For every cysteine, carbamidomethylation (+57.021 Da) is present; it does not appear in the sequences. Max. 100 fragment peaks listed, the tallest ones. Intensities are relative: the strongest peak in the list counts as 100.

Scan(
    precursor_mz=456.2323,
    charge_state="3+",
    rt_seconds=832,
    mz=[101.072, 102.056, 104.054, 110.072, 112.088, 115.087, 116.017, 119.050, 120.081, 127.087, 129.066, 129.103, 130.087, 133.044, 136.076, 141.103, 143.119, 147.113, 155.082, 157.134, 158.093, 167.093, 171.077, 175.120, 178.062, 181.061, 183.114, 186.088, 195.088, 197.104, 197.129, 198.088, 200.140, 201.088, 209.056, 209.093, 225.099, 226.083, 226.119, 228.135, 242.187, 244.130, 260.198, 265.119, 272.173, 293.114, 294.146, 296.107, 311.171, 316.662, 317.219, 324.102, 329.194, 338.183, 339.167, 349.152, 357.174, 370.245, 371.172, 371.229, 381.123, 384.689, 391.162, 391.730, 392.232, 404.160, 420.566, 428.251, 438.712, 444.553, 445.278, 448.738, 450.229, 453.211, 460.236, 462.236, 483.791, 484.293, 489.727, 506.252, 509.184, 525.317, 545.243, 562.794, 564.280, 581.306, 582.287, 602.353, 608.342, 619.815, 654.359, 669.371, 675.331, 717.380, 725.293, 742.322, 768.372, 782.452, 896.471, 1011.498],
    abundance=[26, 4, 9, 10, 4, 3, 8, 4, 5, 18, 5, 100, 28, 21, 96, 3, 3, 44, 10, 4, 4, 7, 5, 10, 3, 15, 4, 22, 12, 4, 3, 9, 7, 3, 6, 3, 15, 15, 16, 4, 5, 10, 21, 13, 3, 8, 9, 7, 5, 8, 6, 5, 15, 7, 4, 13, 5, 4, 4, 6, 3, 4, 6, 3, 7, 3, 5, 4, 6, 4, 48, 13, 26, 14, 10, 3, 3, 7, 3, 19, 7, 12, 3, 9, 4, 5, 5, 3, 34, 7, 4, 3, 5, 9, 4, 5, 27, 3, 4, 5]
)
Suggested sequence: QNLDKCYGQIK, secure, 99%
PTMs: only the fixed ones
Molecular formula: C58H95N17O19S
Calculated mass: 1365.6711 Da
Error: +2.9 ppm
Cleavages seen: 9 of 10
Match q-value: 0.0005
Source protein: Desmoplakin (DSP, P15924)
Protein's organism: Homo sapiens
Precursor neutral mass: 1365.675 Da
Stretches of unproven order: G8-Q9
What each peak is: a1 101.072, y1-H2O 129.103, y1-NH3 130.087, imm C(cam) 133.044, imm Y 136.076, y1 147.113, int GQ-CO 158.093, int GQ 186.088, int NL-CO 200.140, b2-H2O 225.099, b2-NH3 226.083, int NL 228.135, y2-H2O 242.187, int DK 244.130, y2 260.198, int CY-CO 296.107, int CY 324.102, b3-H2O 338.183, b3-NH3 339.167, int YGQ 349.152, y3-H2O 370.245, b6-H2O++ 371.172, y3-NH3 371.229, int CYG 381.123, y6++ 384.689, int DKC 404.160, y4-NH3 428.251, y4 445.278, y7++ 448.738, precursor-H2O+++ 450.229, b4-H2O 453.211, int YGQI 462.236, y8++ 506.252, int CYGQ 509.184, b9-H2O++ 545.243, y9++ 562.794, b5-H2O 581.306, b5-NH3 582.287, y5 608.342, y10++ 619.815, b6-NH3 742.322, y6 768.372, y7 896.471, y8 1011.498

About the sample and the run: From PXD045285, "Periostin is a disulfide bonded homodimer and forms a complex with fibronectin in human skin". Organism: Homo sapiens. Recorded for this sample: material: skin; fraction: upper gel band. The protease here was trypsin. Spectra were recorded on Orbitrap Eclipse using HCD fragmentation.